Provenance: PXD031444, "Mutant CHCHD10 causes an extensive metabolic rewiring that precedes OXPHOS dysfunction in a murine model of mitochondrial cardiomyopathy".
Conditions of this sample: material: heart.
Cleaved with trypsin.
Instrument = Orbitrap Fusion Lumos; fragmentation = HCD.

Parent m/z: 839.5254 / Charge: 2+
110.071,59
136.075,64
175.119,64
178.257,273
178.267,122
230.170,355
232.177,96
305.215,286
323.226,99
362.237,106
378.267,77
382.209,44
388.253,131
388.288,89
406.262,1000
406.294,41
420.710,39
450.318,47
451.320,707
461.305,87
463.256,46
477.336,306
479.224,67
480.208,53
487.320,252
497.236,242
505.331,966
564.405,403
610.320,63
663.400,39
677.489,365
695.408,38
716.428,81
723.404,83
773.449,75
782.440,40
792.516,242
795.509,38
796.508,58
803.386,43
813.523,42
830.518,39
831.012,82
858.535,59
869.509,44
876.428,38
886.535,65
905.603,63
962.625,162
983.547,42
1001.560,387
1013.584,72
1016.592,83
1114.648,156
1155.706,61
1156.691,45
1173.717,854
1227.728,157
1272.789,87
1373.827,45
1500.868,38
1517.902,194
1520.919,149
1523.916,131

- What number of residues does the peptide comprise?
  10 amino acid residues.

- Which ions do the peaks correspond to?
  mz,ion
305.215,tag ion
378.267,a1
382.209,internal PNGL
406.262,b1
451.320,y1
477.336,a2
487.320,b2-H2O
497.236,internal PNGLD
505.331,b2
564.405,y2
610.320,internal PNGLDI
677.489,y3
716.428,b4
773.449,b5
792.516,y4
830.518,p-H2O^2+
831.012,p-NH3^2+
858.535,a6
869.509,b6-NH3
886.535,b6
905.603,y5
962.625,y6
983.547,b7-H2O
1001.560,b7
1114.648,b8
1155.706,y8-H2O
1156.691,y8-NH3
1173.717,y8
1227.728,b9
1272.789,y9

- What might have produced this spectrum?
  [TMTpro]-TVPNGLDILK[TMTpro] (0.99)